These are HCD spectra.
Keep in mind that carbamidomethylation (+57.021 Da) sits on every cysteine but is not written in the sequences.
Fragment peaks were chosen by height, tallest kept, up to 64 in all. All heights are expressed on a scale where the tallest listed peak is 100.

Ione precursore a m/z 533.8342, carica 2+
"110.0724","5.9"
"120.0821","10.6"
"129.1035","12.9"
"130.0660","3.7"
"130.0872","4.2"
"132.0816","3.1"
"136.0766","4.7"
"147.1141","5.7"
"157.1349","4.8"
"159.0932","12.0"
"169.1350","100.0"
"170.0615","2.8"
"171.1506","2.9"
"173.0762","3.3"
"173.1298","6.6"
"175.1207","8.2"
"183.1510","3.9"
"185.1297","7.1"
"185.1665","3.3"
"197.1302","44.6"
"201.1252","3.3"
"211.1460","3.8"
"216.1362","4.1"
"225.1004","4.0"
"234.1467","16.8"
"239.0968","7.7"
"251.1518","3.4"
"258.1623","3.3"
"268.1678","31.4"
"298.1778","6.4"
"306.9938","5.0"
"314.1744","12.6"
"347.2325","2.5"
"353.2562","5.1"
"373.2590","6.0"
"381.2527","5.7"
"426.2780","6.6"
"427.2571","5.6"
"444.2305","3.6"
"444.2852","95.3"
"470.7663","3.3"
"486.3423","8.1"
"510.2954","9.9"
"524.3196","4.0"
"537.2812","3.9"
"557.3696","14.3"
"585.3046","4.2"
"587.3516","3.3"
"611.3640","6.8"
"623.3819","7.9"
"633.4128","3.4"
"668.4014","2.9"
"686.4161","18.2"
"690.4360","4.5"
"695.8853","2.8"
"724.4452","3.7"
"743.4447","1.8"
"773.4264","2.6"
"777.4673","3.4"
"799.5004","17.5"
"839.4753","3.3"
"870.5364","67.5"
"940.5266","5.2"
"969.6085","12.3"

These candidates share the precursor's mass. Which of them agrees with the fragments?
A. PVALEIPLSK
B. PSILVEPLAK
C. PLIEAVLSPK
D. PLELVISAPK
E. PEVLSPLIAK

Candidate A: PVALEIPLSK. The counts of b and y ions that match are 14 for A, 3 for B, 5 for C, 4 for D and 2 for E.

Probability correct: 0.99
Assignments:
| m/z | ion |
|---|---|
| 129.10 | y1-H2O |
| 130.09 | y1-NH3 |
| 147.11 | y1 |
| 157.13 | int(AL-CO) |
| 169.14 | a2 |
| 173.13 | int(LS-CO) |
| 183.15 | int(IP-CO) |
| 185.13 | int(AL) |
| 197.13 | b2 |
| 201.13 | int(LS) |
| 211.15 | int(IP) |
| 216.14 | y2-H2O |
| 234.15 | y2 |
| 268.17 | b3 |
| 298.18 | int(PLS) |
| 314.17 | int(ALE) |
| 347.23 | y3 |
| 353.26 | a4 |
| 381.25 | b4 |
| 426.28 | y4-H2O |
| 427.26 | y4-NH3 |
| 444.29 | y4 |
| 510.30 | b5 |
| 557.37 | y5 |
| 623.38 | b6 |
| 668.40 | y6-H2O |
| 686.42 | y6 |
| 799.50 | y7 |
| 870.54 | y8 |
| 969.61 | y9 |